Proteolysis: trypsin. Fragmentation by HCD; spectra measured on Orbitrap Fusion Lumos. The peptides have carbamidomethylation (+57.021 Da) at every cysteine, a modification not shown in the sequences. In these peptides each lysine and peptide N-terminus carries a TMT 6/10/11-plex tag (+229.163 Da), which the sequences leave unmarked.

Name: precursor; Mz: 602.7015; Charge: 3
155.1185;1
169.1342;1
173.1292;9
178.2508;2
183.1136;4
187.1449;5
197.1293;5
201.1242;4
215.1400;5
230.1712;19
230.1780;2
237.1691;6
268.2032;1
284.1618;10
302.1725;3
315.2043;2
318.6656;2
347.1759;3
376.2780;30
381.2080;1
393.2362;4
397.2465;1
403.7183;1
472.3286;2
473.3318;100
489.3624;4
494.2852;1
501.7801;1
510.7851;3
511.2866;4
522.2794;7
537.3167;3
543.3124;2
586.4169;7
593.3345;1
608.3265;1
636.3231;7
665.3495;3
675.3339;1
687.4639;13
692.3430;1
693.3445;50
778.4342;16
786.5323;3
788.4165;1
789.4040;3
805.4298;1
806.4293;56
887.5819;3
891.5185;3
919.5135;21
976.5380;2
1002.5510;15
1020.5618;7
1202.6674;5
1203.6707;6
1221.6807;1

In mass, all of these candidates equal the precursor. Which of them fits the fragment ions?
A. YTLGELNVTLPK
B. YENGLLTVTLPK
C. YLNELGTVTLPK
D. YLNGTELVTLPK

B, sequence YENGLLTVTLPK. Tally of matched b and y ions: 9 for A, 14 for B, 10 for C and 9 for D.

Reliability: 0.99
Explained peaks:
* 376.2780 = y1
* 473.3318 = y2
* 237.1691 = y2²⁺
* 586.4169 = y3
* 687.4639 = y4
* 786.5323 = y5
* 887.5819 = y6
* 393.2362 = b1
* 522.2794 = b2
* 636.3231 = b3
* 693.3445 = b4
* 806.4293 = b5
* 919.5135 = b6
* 1020.5618 = b7
* 675.3339 = b4-H2O
* 788.4165 = b5-H2O
* 789.4040 = b5-NH3
* 1002.5510 = b7-H2O
* 1202.6674 = b9-H2O
* 494.2852 = a2
* 608.3265 = a3
* 665.3495 = a4
* 778.4342 = a5
* 891.5185 = a6
* 173.1292 = internal TV-CO
* 183.1136 = internal TV-H2O
* 187.1449 = internal LT-CO
* 197.1293 = internal LT-H2O
* 201.1242 = internal TV
* 215.1400 = internal LT
* 284.1618 = internal TVT-H2O
* 302.1725 = internal TVT
* 230.1712 = tag ion
* 1203.6707 = b9-H2O 13C